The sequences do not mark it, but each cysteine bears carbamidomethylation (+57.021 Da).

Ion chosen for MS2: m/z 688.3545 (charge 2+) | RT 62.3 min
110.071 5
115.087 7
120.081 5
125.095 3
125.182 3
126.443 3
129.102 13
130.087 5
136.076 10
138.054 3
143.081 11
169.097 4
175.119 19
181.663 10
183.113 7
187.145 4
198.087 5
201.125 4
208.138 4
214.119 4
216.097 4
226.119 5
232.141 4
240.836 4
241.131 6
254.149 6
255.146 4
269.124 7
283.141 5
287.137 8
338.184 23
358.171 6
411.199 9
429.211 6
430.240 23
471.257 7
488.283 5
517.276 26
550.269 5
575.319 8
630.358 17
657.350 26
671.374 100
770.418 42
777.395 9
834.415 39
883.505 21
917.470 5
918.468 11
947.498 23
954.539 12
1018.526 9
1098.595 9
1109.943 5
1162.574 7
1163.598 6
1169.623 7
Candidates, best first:
* AAAGSALGM(ox)LSPTGR (prob. 0.99)
PTMs: oxidation on M9
Monoisotopic mass: 1374.6925 Da
Error: +1.4 ppm
Matched intensity: 51%
Cleavages seen: 11 of 14
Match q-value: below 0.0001
Neutral mass: 1374.694 Da
Matched peaks:
110.071 5 ?
115.087 7 a(2)
120.081 5 ?
125.095 3 ?
125.182 3 ?
126.443 3 ?
129.102 13 ?
130.087 5 ?
136.076 10 ?
138.054 3 ?
143.081 11 b(2)
169.097 4 ?
175.119 19 y(1)
181.663 10 ?
183.113 7 ?
187.145 4 ?
198.087 5 AGS-H2O internal
201.125 4 ?
208.138 4 ?
214.119 4 b(3)
216.097 4 AGS internal
226.119 5 ?
232.141 4 y(2)
240.836 4 ?
241.131 6 ?
254.149 6 ?
255.146 4 ?
269.124 7 ?
283.141 5 ?
287.137 8 AAGS internal
338.184 23 ?
358.171 6 b(5)
411.199 9 b(6)-H2O
429.211 6 b(6)
430.240 23 y(4)
471.257 7 ?
488.283 5 ?
517.276 26 y(5)
550.269 5 ?
575.319 8 ?
630.358 17 y(6)
657.350 26 ?
671.374 100 ?
770.418 42 y(8)-CH4SO
777.395 9 y(7)
834.415 39 y(8)
883.505 21 y(9)-CH4SO
917.470 5 ?
918.468 11 ?
947.498 23 y(9)
954.539 12 y(10)-CH4SO
1018.526 9 y(10)
1098.595 9 y(12)-CH4SO
1109.943 5 ?
1162.574 7 y(12)
1163.598 6 ?
1169.623 7 y(13)-CH4SO

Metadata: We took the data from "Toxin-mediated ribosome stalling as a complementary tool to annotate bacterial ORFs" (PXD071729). The biological source of the sample is Mycobacterium tuberculosis H37Rv. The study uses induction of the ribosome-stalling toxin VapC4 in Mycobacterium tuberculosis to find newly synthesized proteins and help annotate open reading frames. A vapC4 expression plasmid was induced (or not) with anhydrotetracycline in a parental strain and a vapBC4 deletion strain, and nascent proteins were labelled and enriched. Proteolysis was carried out with trypsin. MS used: Orbitrap Eclipse.